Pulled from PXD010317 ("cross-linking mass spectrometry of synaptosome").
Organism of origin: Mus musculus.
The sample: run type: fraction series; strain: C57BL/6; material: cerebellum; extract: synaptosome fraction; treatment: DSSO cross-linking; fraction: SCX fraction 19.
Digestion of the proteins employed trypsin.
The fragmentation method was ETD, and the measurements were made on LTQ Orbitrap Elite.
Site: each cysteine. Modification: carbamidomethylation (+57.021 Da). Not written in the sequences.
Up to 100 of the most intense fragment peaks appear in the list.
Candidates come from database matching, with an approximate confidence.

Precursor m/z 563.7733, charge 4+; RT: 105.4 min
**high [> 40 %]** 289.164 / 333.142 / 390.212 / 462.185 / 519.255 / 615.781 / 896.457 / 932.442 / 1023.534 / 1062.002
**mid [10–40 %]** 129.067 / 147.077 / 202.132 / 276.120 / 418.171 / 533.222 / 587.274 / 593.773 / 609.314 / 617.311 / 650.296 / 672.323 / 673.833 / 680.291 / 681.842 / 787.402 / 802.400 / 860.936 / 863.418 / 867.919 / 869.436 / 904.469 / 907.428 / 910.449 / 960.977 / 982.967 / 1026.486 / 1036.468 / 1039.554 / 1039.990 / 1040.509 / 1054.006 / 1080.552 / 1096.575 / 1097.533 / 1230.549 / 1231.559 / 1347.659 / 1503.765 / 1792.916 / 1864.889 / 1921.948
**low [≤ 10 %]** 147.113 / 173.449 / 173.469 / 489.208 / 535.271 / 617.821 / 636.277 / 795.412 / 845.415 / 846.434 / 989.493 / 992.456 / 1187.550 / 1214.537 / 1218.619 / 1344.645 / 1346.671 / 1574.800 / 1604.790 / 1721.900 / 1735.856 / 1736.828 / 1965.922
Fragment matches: c11^2 615.781, z9 1023.534, c4 462.185, z4 390.212, c16^2 932.442, c19^2 1062.002, z5 519.255, c3 333.142, z16^2 896.457, z3 289.164, c8 907.428, z12^2 673.833, z17^2 960.977, c17^2 982.967, c15^2 867.919, z8 910.449, c12^2 672.323, c6 680.291, z6 650.296, z19^2 1054.006, c5 533.222, z14^2 787.402, c14^2 802.400, z15^2 860.936, c9 1036.468, z16+H 1792.916, z11^2 609.314, c10^2 587.274, z2 202.132, c18^2 1026.486, c2 276.120, y9 1039.554, z12+H 1347.659, z10 1080.552, z17+H 1921.948, y10 1096.575, z13+H 1503.765, c1 147.077, c11 1230.549, z14+H 1574.800, y1 147.113, z11+H 1218.619, z18^2 989.493, c14^3 535.271
Peptide call: EEGEAFAREHGLIFMETSAK
Certainty: 99%
PTMs: none | Matched intensity: 80% | Bond coverage: 17 of 19 | Order taken from the database: A7-R8, I13-F14